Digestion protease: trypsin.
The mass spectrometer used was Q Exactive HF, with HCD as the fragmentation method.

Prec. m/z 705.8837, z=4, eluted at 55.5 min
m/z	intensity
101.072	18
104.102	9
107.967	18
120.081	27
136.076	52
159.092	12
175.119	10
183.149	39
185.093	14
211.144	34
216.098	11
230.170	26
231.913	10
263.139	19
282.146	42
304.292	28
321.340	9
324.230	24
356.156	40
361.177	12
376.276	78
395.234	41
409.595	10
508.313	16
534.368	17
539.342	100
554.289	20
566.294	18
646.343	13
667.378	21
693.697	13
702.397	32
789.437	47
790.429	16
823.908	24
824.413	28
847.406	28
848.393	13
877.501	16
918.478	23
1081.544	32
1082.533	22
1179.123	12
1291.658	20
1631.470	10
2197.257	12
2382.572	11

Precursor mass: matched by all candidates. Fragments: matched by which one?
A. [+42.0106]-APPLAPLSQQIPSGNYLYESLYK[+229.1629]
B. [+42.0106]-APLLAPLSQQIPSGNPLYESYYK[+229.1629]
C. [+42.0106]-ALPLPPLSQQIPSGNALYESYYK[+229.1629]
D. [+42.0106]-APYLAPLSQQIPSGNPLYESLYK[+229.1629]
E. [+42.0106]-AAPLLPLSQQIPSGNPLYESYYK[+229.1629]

Selected: E, [+42.0106]-AAPLLPLSQQIPSGNPLYESYYK[+229.1629]. Count the b and y ions that match: 3 for A, 10 for B, 6 for C, 2 for D and 12 for E.

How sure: confident, 99%
Peak labels: 101.072 = immonium Q, 136.076 = immonium Y, 183.149 = int PL-28, 185.093 = b2, 211.144 = int PL, 216.098 = int SQ, 230.170 = tag ion, 282.146 = b3, 324.230 = int PLL, 356.156 = int PSGN, 376.276 = y1, 395.234 = b4, 508.313 = b5, 534.368 = int PLLPL, 539.342 = y2, 566.294 = int PSGNPL, 646.343 = y8(2+), 667.378 = int PLSQQI, 702.397 = y3, 789.437 = y4, 823.908 = y12(2+), 824.413 = y12(2+) 13C, 918.478 = y5, 1081.544 = y6